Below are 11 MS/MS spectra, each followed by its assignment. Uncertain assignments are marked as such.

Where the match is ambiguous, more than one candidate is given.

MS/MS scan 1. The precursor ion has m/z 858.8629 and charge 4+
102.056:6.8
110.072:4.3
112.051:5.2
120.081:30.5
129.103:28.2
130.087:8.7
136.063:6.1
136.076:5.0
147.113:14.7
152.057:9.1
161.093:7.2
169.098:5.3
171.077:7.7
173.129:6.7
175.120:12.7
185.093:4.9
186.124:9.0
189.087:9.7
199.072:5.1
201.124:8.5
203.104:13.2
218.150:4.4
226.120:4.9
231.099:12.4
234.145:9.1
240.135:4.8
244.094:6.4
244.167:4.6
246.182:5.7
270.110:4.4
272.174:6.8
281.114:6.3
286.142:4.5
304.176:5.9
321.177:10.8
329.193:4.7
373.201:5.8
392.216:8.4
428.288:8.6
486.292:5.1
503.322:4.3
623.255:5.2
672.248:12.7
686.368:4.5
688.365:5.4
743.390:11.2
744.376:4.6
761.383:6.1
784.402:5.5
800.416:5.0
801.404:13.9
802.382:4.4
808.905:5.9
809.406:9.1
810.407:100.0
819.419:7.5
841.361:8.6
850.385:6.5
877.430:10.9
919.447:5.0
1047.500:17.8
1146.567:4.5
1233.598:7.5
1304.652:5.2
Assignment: TEPHS(+79.97)GNVS(+79.97)EAGDLASTTDVASVGAADDDKEVK
Assignment confidence: 0.35
Could also be: TEPHSGNVS(+79.97)EAGDLASTT(+79.97)DVASVGAADDDKEVK (0.15); TEPHS(+79.97)GNVSEAGDLASTT(+79.97)DVASVGAADDDKEVK (0.15)
The site of the modification is ambiguous.
Fragment assignments, taking the likeliest candidate: {"102.056": "Imm-E", "110.072": "Imm-H", "129.103": "y1-H2O", "130.087": "y1-NH3", "147.113": "y1", "203.104": "a2", "231.099": "b2", "244.094": "internal-AGD", "246.182": "y2", "286.142": "internal-GDL", "486.292": "y4-NH3", "503.322": "y4", "672.248": "b13-H3PO4(2+)", "801.404": "y16-H2O(2+)", "810.407": "y16(2+)", "919.447": "y8", "1047.500": "y10", "1146.567": "y11", "1233.598": "y12", "1304.652": "y13"}

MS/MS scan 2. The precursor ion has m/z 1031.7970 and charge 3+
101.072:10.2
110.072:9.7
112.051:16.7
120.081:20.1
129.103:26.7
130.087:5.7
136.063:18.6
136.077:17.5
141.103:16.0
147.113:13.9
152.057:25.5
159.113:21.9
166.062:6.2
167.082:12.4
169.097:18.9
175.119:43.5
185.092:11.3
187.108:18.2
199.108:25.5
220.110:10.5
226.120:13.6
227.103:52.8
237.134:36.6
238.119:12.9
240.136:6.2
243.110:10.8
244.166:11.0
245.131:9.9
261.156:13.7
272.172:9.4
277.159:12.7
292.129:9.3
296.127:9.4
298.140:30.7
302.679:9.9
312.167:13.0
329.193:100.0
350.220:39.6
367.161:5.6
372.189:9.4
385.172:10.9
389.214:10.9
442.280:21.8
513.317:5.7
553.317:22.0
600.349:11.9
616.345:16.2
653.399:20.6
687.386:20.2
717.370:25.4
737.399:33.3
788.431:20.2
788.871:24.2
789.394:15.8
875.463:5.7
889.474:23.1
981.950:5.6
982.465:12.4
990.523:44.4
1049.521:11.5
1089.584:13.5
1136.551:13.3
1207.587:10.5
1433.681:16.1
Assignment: VHLVGDSNSNSGSAS(+79.97)PAPEASSSSATGGIQNK
Assignment confidence: 0.45
Could also be: VHLVGDS(+79.97)NSNSGSASPAPEASSSSATGGIQNK (0.15); VHLVGDSNS(+79.97)NSGSASPAPEASSSSATGGIQNK (0.10); VHLVGDSNSNS(+79.97)GSASPAPEASSSSATGGIQNK (0.10)
The site of the modification is ambiguous.
Fragment assignments, taking the likeliest candidate: {"101.072": "Imm-Q", "110.072": "Imm-H", "129.103": "y1-H2O", "130.087": "y1-NH3", "147.113": "y1", "237.134": "b2", "261.156": "y2", "350.220": "b3", "372.189": "y3-NH3", "389.214": "y3", "616.345": "y6", "788.431": "y8", "875.463": "y9", "1049.521": "y11", "1136.551": "y12", "1207.587": "y13", "1433.681": "y15"}

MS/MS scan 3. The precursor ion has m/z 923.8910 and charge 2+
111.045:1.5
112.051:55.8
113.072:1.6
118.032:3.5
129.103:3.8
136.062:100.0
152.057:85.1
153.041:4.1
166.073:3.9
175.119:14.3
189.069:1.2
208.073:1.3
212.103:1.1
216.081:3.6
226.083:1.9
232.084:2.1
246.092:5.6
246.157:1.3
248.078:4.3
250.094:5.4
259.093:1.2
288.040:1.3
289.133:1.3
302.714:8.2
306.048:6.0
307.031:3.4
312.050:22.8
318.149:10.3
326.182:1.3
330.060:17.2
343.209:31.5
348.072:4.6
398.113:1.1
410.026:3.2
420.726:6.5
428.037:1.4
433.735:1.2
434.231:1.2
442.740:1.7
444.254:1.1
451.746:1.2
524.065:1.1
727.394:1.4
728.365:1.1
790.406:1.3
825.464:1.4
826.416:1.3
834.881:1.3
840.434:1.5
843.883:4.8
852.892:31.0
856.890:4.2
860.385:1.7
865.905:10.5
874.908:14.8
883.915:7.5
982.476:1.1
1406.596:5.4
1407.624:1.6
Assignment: GMGATSASSDGS(+79.97)GRTTPAR
Assignment confidence: 0.20
Could also be: GMGATSASSDGSGRT(+79.97)TPAR (0.15); GMGATSASS(+79.97)DGSGRTTPAR (0.15); GMGATSASSDGSGRTT(+79.97)PAR (0.10)
The site of the modification is ambiguous.
Fragment assignments, taking the likeliest candidate: {"175.119": "y1", "189.069": "b2", "246.092": "b3", "246.157": "y2", "326.182": "y3-NH3", "343.209": "y3", "442.740": "y9-H3PO4(2+)", "444.254": "y4", "874.908": "p-H3PO4(2+)", "1406.596": "b16-H3PO4"}

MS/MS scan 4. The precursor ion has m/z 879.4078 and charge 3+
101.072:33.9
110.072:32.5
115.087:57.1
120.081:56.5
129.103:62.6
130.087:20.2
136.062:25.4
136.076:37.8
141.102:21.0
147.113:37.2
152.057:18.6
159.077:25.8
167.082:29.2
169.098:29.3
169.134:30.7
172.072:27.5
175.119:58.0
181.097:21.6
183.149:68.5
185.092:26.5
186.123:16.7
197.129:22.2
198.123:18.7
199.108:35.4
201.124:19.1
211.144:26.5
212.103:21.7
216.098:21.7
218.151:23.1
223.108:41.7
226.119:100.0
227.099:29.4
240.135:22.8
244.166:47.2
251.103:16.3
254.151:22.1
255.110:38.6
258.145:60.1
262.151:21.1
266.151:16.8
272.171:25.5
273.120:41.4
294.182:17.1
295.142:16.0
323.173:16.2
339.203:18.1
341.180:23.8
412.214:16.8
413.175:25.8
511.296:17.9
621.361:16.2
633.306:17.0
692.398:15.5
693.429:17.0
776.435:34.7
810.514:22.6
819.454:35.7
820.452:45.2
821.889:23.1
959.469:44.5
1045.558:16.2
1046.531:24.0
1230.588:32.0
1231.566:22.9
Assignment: GNTLAS(+79.97)IASVPSNNPSSPTQSHFSR
Assignment confidence: 0.55
Could also be: GNTLASIAS(+79.97)VPSNNPSSPTQSHFSR (0.30)
The site of the modification is ambiguous.
Source protein: RNA binding protein Jsn1 (NCU06199, Q7SBC4); Protein positions: 234-258
Fragment assignments, taking the likeliest candidate: {"101.072": "Imm-Q", "110.072": "Imm-H", "120.081": "Imm-F", "172.072": "b2", "175.119": "y1", "240.135": "internal-ASV-H2O", "255.110": "b3-H2O", "258.145": "internal-ASV", "262.151": "y2", "273.120": "b3", "633.306": "y5", "821.889": "y15(2+)", "959.469": "y8", "1230.588": "y11", "1231.566": "b24(2+)"}

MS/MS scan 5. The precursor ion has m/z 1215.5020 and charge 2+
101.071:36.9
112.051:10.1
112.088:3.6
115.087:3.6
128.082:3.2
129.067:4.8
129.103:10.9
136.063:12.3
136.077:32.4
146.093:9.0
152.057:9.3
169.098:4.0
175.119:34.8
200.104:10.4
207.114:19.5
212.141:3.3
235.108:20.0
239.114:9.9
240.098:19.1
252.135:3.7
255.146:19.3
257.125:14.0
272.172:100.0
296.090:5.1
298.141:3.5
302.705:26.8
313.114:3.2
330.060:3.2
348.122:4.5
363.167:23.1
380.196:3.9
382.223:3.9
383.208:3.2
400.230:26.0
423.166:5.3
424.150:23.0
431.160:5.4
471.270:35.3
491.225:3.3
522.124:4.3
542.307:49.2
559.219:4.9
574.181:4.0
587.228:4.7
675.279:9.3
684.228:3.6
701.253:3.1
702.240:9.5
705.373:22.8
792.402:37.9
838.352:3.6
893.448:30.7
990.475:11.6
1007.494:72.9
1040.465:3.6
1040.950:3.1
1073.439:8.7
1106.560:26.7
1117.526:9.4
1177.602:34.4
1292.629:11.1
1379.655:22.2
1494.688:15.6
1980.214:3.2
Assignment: YAQQS(+79.97)DYDSDAVNTSYAAQPR
Assignment confidence: 0.99
PTMs: phosphorylation on S5; Chemical formula: C99H145N28O42P; Calculated monoisotopic mass: 2428.9809 Da; Cleavages seen: 17 of 20; Source protein: Uncharacterized protein (NCU16972, V5IM67); Protein positions: 30-50
Fragment assignments: {"101.071": "Imm-Q", "112.088": "Imm-R-NH3", "136.077": "Imm-Y", "175.119": "y1", "200.104": "internal-AQ", "207.114": "a2", "235.108": "b2", "255.146": "y2-NH3", "257.125": "internal-QQ", "272.172": "y2", "363.167": "b3", "382.223": "y3-H2O", "383.208": "y3-NH3", "400.230": "y3", "471.270": "y4", "491.225": "b4", "542.307": "y5", "675.279": "b6-H3PO4", "705.373": "y6", "792.402": "y7", "893.448": "y8", "990.475": "y9-NH3", "1007.494": "y9", "1106.560": "y10", "1177.602": "y11", "1292.629": "y12", "1379.655": "y13", "1494.688": "y14"}

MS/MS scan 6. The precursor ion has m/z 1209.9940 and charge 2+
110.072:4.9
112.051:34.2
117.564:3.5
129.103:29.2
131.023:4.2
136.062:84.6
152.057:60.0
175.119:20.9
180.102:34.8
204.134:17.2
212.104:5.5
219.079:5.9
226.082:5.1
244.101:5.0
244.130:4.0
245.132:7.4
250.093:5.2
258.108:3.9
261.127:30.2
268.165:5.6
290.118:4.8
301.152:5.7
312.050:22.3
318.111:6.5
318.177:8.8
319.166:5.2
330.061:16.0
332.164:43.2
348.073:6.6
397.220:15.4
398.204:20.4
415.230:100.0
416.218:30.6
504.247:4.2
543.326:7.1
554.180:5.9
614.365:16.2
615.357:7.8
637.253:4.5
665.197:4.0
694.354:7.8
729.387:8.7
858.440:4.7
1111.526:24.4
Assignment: LM(+15.99)AATQEES(+79.97)DEEMEDAKPNGK
Assignment confidence: 0.90
PTMs: oxidation on M2 and phosphorylation on S9; Chemical formula: C93H152N25O44PS2; Calculated monoisotopic mass: 2417.9604 Da; Cleavages seen: 10 of 20; Source protein: FK506-binding protein 4 (fkr-4, Q7SCN0); Protein positions: 116-136
Fragment assignments: {"129.103": "y1-H2O", "204.134": "y2", "244.130": "internal-AAT", "261.127": "b2", "268.165": "b3-CH4SO", "290.118": "internal-M(+15.99)AA", "301.152": "y3-NH3", "318.177": "y3", "332.164": "b3", "397.220": "y4-H2O", "398.204": "y4-NH3", "415.230": "y4", "504.247": "b5", "543.326": "y5", "614.365": "y6", "729.387": "y7", "858.440": "y8"}

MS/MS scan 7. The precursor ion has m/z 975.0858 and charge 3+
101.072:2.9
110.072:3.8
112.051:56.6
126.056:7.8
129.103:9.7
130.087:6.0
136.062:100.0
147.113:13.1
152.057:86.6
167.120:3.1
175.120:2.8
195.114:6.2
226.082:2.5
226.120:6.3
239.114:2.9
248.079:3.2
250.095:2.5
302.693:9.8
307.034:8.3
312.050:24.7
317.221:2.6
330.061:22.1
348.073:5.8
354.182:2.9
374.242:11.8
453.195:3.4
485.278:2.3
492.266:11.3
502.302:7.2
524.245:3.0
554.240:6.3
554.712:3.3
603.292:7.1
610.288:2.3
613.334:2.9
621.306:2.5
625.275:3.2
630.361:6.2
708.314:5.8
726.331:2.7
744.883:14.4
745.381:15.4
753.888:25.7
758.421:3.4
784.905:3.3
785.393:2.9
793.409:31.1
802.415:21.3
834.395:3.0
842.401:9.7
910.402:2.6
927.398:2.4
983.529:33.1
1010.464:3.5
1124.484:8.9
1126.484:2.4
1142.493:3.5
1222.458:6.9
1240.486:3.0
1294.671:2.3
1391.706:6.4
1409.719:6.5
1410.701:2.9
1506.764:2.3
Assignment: T(+79.97)MTHTATSNT(+79.97)NPPPSNQPQQQQGGIK
Assignment confidence: 0.20
Could also be: TMTHT(+79.97)ATSNT(+79.97)NPPPSNQPQQQQGGIK (0.10); TMT(+79.97)HTATSNT(+79.97)NPPPSNQPQQQQGGIK (0.10); T(+79.97)MTHTATSNTNPPPS(+79.97)NQPQQQQGGIK (0.10)
The site of the modification is ambiguous.
Fragment assignments, taking the likeliest candidate: {"101.072": "Imm-Q", "110.072": "Imm-H", "129.103": "y1-H2O", "130.087": "y1-NH3", "147.113": "y1", "317.221": "y3", "374.242": "y4", "453.195": "b4-H3PO4", "485.278": "y5-NH3", "492.266": "y9(2+)", "502.302": "y5", "524.245": "internal-PPSNQ", "554.240": "b5-H3PO4", "554.712": "b10-H3PO4(2+)", "613.334": "y6-NH3", "625.275": "b6-H3PO4", "630.361": "y6", "726.331": "b7-H3PO4", "744.883": "y14-H2O(2+)", "745.381": "y14-NH3(2+)", "753.888": "y14(2+)", "758.421": "y7", "793.409": "y15-H2O(2+)", "802.415": "y15(2+)", "927.398": "b9-H3PO4", "983.529": "y9", "1222.458": "b11-H3PO4", "1294.671": "y12-H2O", "1391.706": "y13-H2O", "1409.719": "y13", "1506.764": "y14"}

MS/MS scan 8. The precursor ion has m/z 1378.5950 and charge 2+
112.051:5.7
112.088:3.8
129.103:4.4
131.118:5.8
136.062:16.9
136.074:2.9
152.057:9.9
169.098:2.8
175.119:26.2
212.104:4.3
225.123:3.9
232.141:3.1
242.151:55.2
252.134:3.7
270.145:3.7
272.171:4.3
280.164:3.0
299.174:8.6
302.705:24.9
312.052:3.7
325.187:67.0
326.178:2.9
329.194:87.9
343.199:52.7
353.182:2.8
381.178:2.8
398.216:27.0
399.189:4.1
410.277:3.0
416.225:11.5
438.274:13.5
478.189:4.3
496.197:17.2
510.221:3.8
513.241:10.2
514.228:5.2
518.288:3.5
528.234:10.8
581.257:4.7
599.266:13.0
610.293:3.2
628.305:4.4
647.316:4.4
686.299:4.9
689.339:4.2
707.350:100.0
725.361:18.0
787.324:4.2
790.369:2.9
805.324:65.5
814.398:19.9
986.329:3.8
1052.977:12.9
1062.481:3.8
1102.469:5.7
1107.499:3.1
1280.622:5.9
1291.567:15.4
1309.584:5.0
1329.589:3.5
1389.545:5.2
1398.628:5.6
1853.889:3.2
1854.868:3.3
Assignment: LQTIPATEEAS(+79.97)KPSGMETPPDS(+79.97)PGR
Assignment confidence: 0.35
Could also be: LQTIPATEEASKPSGMET(+79.97)PPDS(+79.97)PGR (0.35); LQTIPAT(+79.97)EEASKPSGMETPPDS(+79.97)PGR (0.10)
The site of the modification is ambiguous.
Source protein: ubiquitinyl hydrolase 1 (NCU00480, Q7RWU7); Protein positions: 285-309
Fragment assignments, taking the likeliest candidate: {"112.088": "Imm-R-NH3", "169.098": "internal-PA", "175.119": "y1", "225.123": "b2-NH3", "232.141": "y2", "242.151": "b2", "252.134": "internal-PAT-H2O", "270.145": "internal-PAT", "325.187": "b3-H2O", "329.194": "y3", "343.199": "b3", "398.216": "y4-H3PO4", "399.189": "internal-PATE", "438.274": "b4-H2O", "478.189": "y4-H2O", "496.197": "y4", "513.241": "y5-H3PO4", "528.234": "internal-PATEE", "599.266": "internal-PATEEA", "610.293": "y6-H3PO4", "707.350": "y7-H3PO4", "787.324": "y7-H2O", "805.324": "y7", "1309.584": "y13-H3PO4", "1389.545": "y13-H2O", "1853.889": "b18-H3PO4"}

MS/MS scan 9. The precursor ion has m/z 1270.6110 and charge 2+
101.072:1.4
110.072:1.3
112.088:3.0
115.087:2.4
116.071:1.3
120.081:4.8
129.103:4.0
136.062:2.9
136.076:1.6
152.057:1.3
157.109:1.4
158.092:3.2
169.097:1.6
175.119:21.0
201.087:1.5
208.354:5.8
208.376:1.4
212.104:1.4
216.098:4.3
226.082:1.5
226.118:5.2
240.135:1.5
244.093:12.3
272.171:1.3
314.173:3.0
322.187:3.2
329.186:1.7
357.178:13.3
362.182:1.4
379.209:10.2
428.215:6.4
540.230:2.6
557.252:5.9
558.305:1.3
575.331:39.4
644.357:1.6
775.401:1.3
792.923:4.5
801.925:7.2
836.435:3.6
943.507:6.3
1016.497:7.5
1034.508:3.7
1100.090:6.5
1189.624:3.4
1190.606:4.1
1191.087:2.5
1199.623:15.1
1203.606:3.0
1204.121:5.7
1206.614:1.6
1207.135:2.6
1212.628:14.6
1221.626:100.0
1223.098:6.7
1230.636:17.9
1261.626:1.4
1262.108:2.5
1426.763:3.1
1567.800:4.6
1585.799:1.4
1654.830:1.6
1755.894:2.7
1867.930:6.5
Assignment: NELAELTSPTLTRPGSMS(+79.97)PVGFR
Assignment confidence: 0.50
Could also be: NELAELTS(+79.97)PTLTRPGSMSPVGFR (0.40)
The site of the modification is ambiguous.
Source protein: Uncharacterized protein (NCU07192, Q1K5V2); Protein positions: 511-533
Fragment assignments, taking the likeliest candidate: {"112.088": "Imm-R-NH3", "120.081": "Imm-F", "157.109": "y1-H2O", "158.092": "y1-NH3", "175.119": "y1", "201.087": "internal-AE", "216.098": "a2", "226.082": "b2-H2O", "244.093": "b2", "314.173": "internal-ELA", "322.187": "y2", "329.186": "a3", "357.178": "b3", "362.182": "y3-NH3", "379.209": "y3", "428.215": "b4", "540.230": "b5-NH3", "557.252": "b5", "558.305": "y5-NH3", "575.331": "y5", "644.357": "y6-H3PO4", "775.401": "y7-H3PO4", "792.923": "y15-H3PO4(2+)", "836.435": "y16-H3PO4(2+)", "943.507": "y18-H3PO4(2+)", "1016.497": "y10-H3PO4", "1100.090": "y21-H3PO4(2+)", "1221.626": "p-H3PO4(2+)", "1262.108": "p-NH3(2+)", "1426.763": "b13", "1867.930": "b18-H3PO4"}

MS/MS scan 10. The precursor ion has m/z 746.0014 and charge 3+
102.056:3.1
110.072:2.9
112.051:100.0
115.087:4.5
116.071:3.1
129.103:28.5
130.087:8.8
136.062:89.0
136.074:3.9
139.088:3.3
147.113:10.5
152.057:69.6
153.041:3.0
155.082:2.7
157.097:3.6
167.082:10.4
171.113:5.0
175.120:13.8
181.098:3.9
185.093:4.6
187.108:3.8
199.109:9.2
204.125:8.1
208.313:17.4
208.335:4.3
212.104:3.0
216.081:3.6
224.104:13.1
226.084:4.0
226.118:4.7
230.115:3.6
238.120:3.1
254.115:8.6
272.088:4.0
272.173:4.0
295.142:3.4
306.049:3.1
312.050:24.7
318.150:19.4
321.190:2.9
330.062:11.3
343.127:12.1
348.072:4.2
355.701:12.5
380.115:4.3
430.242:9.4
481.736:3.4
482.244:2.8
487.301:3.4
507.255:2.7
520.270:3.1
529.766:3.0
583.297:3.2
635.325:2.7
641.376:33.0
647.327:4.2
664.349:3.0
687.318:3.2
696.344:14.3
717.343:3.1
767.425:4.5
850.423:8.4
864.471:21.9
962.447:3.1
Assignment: TPNNRPTS(+79.97)PQTPGS(+79.97)PGALQR
Assignment confidence: 0.50
Could also be: TPNNRPTSPQT(+79.97)PGS(+79.97)PGALQR (0.25); TPNNRPT(+79.97)SPQTPGS(+79.97)PGALQR (0.10)
The site of the modification is ambiguous.
Source protein: Uncharacterized protein (NCU07003, Q7SAE8); Protein positions: 81-100
Fragment assignments, taking the likeliest candidate: {"171.113": "a2", "175.120": "y1", "181.098": "b2-H2O", "199.109": "b2", "295.142": "b3-H2O", "321.190": "y6(2+)", "355.701": "y7-H3PO4(2+)", "487.301": "y4", "583.297": "b5", "641.376": "y6", "767.425": "y8-H3PO4", "850.423": "b8-H3PO4", "864.471": "y9-H3PO4", "962.447": "y9"}

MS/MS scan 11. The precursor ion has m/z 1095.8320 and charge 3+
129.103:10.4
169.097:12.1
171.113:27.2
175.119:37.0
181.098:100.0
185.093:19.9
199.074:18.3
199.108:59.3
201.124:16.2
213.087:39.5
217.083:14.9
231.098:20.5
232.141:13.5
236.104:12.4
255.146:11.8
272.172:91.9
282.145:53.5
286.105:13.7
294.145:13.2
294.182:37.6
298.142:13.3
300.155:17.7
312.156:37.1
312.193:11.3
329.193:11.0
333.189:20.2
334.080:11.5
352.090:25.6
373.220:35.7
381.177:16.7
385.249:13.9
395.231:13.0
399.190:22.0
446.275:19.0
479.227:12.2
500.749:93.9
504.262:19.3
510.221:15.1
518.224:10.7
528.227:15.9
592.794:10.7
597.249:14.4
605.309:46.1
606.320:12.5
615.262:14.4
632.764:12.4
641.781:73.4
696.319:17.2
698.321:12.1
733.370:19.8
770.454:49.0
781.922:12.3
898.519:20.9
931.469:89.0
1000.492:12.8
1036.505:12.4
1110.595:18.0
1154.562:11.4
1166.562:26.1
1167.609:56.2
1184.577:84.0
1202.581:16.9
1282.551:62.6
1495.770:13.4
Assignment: ETVSESVDQTSNNTVTPTIPSS(+79.97)PTQTMTPR
Assignment confidence: 0.90
PTMs: phosphorylation on S22; Chemical formula: C131H218N37O57PS; Calculated monoisotopic mass: 3284.4756 Da; Cleavages seen: 10 of 29; Source protein: Spc7 kinetochore protein domain-containing protein (NCU03103, Q7SFZ1); Protein positions: 882-911
Fragment assignments: {"171.113": "internal-TP-CO", "175.119": "y1", "181.098": "internal-TP-H2O", "185.093": "internal-PS", "199.108": "internal-TP", "201.124": "internal-TV", "213.087": "b2-H2O", "217.083": "internal-SE", "231.098": "b2", "255.146": "y2-NH3", "272.172": "y2", "282.145": "internal-TPT-H2O", "294.182": "internal-PTI-H2O", "300.155": "internal-TPT", "312.156": "b3-H2O", "312.193": "internal-PTI", "334.080": "internal-PSS(+79.97)-H2O", "352.090": "internal-PSS(+79.97)", "373.220": "y3", "399.190": "b4-H2O", "500.749": "y9-H3PO4(2+)", "504.262": "y4", "528.227": "b5-H2O", "592.794": "y11-H3PO4(2+)", "605.309": "y5", "615.262": "b6-H2O", "641.781": "y11(2+)", "698.321": "y12(2+)", "733.370": "y6", "931.469": "y8", "1000.492": "y9-H3PO4", "1184.577": "y11-H3PO4", "1282.551": "y11", "1495.770": "y14-H3PO4"}

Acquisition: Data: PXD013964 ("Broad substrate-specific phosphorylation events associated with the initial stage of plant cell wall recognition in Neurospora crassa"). The sample was prepared from Neurospora crassa. Digestion of the proteins employed trypsin. The experiment used Q Exactive as its mass spectrometer.